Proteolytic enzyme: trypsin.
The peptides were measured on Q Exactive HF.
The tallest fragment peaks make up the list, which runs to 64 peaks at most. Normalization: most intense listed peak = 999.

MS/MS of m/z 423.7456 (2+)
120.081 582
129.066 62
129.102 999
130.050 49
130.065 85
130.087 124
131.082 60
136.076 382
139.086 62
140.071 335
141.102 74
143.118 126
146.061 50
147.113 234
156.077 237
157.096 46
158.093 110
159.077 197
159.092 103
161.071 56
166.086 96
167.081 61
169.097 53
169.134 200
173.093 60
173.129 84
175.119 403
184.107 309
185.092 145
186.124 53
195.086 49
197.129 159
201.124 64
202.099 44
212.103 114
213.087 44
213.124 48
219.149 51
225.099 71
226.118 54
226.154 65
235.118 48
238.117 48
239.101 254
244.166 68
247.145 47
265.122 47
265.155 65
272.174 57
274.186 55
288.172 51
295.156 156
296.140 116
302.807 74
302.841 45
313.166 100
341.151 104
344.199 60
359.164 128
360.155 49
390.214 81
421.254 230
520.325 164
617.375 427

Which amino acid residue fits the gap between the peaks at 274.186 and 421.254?
A residue mass of 147.068, that of phenylalanine (F), matches the observed gap of 147.068.

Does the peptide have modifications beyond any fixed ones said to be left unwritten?
None.

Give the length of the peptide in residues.
The peptide has 7 residues.

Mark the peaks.
- y1 +R, 175.12
- y2 +V, 274.19
- y3 +F, 421.25
- y4 +V, 520.33
- y5 +P, 617.38
- y1-17, 158.09
- b2-18, 212.10
- b2-17, 213.09
- int(PVF), 344.20
- immonium F, 120.08

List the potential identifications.
QTPVFVR
Probability: 0.99

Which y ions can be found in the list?
y1, y2, y3, y4 and y5.